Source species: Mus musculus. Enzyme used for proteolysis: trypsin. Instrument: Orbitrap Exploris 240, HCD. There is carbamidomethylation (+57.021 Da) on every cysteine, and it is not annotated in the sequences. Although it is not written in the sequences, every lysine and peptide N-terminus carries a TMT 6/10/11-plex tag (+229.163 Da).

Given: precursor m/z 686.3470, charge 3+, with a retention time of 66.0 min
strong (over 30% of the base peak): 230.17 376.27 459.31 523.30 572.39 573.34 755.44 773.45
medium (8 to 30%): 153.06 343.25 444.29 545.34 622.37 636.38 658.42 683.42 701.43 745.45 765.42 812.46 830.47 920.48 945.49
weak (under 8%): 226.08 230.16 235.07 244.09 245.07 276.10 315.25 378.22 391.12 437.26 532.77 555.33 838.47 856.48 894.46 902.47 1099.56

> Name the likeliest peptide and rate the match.
LTELSM[+15.9949]QDEELM[+15.9949]K
Match confidence: almost certain, 99%

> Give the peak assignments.
* 230.17 = cleaved tag
* 235.07 = internal-SM[+15.9949]
* 244.09 = internal-QD
* 245.07 = internal-DE
* 276.10 = internal-M[+15.9949]Q
* 315.25 = a1
* 343.25 = b1
* 376.27 = y1
* 391.12 = internal-M[+15.9949]QD
* 444.29 = b2
* 459.31 = y2-CH4SO
* 523.30 = y2
* 545.34 = a3
* 555.33 = b3-H2O
* 572.39 = y3-CH4SO
* 573.34 = b3
* 636.38 = y3
* 701.43 = y4-CH4SO
* 745.45 = a5
* 755.44 = b5-H2O
* 765.42 = y4
* 773.45 = b5
* 830.47 = y5-CH4SO
* 856.48 = b6-CH4SO
* 894.46 = y5
* 902.47 = b6-H2O
* 920.48 = b6
* 945.49 = y6-CH4SO
* 1099.56 = b8-CH4SO

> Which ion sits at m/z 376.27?
m/z: 376.27 | Ion: y1 | Description: the last residue (K), charge 1+

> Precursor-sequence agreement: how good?
With a calculated m/z of 686.3564, the error comes to -13.7 ppm.

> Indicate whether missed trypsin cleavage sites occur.
No, none.

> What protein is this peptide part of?
Mitochondrial import inner membrane translocase subunit Tim10 (Timm10, P62073), residues 69 to 81.